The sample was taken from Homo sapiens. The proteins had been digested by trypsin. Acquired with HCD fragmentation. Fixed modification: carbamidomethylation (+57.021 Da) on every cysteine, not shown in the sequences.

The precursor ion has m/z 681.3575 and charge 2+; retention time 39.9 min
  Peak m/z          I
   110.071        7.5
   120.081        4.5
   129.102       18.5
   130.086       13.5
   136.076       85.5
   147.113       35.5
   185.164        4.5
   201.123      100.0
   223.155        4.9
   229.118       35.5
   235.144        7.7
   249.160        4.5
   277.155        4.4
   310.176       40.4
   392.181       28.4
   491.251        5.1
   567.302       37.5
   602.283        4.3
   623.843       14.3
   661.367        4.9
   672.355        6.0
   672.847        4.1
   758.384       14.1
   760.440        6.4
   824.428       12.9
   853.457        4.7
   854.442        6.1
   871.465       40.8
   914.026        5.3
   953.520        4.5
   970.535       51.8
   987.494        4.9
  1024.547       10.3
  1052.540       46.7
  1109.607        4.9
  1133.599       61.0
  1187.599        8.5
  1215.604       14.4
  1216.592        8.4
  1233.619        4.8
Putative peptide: DLYVLRYEYK
Posterior probability: 99%
PTMs: none; Theoretical neutral mass: 1360.7027 Da; Mass error: -1.7 ppm; Share of listed intensity explained: 89%; Backbone bonds with an ion: 8 of 9; From protein: Proteasome inhibitor PI31 subunit (PSMF1, Q92530); Protein's organism: Homo sapiens; Order not fixed by the main ion series: Y7-E8
Annotated peaks: 129.102 (y_1-H2O) | 130.086 (y_1-NH3) | 136.076 (immonium Y) | 147.113 (y_1) | 201.123 (a_2) | 229.118 (b_2) | 249.160 (internal LY-CO) | 277.155 (internal LY) | 310.176 (y_2) | 392.181 (b_3) | 491.251 (b_4) | 567.302 (y_8++) | 602.283 (y_4) | 623.843 (y_9++) | 672.355 (precursor-H2O++) | 672.847 (precursor-NH3++) | 758.384 (y_5) | 760.440 (b_6) | 853.457 (y_6-H2O) | 854.442 (y_6-NH3) | 871.465 (y_6) | 970.535 (y_7) | 1024.547 (a_8) | 1052.540 (b_8) | 1133.599 (y_8) | 1215.604 (b_9)